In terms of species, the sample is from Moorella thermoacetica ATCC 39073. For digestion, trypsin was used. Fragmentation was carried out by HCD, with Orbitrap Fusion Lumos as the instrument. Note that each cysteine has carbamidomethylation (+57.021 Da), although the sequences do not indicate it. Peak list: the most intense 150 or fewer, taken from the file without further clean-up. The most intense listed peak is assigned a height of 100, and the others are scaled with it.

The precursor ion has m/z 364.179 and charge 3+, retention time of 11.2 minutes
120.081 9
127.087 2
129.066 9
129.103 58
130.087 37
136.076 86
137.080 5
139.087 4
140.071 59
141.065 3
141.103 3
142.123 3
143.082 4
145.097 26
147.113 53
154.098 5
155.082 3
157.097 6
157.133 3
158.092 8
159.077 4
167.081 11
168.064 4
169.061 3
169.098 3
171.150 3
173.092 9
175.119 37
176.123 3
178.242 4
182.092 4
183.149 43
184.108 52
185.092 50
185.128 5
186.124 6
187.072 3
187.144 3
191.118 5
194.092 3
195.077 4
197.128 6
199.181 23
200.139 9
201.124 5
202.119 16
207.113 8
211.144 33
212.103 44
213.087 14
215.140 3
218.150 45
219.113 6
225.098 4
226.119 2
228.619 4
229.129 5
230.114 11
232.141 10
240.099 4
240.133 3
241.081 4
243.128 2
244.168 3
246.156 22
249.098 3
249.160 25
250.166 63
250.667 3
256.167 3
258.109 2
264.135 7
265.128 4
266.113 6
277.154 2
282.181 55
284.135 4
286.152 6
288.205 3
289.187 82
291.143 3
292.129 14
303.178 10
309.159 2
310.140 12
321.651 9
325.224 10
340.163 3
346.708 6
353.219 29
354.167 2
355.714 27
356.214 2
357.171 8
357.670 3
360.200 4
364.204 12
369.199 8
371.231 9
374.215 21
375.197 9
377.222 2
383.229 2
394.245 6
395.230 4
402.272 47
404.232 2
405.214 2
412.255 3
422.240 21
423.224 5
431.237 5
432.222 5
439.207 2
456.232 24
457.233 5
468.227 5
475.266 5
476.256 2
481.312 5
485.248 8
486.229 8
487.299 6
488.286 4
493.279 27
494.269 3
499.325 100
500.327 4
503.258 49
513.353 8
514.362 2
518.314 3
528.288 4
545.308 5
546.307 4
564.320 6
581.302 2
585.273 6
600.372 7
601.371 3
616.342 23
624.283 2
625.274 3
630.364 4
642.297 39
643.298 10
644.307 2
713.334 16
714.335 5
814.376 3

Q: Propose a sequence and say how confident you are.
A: YLTAGESHGR
Estimated probability: 0.90
Could also be: none in contention

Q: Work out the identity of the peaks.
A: 136.076 -> immonium Y; 137.080 -> immonium Y 13C; 158.092 -> y1-NH3; 175.119 -> y1; 176.123 -> y1 13C; 228.619 -> y4^2; 232.141 -> y2; 249.160 -> a2; 277.154 -> b2; 284.135 -> y5-H2O^2; 321.651 -> y6^2; 357.171 -> y7^2; 357.670 -> y7^2 13C; 369.199 -> y3; 439.207 -> y4-NH3; 456.232 -> y4; 457.233 -> y4 13C; 585.273 -> y5; 624.283 -> y6-H2O; 625.274 -> y6-NH3; 642.297 -> y6; 643.298 -> y6 13C; 644.307 -> y6 13C2; 713.334 -> y7; 714.335 -> y7 13C; 814.376 -> y8
Likely also present: QTPLAAK (2+), giving 147.113 -> y1; 218.150 -> y2; 230.114 -> b2; 289.187 -> y3; 402.272 -> y4; 499.325 -> y5; 600.372 -> y6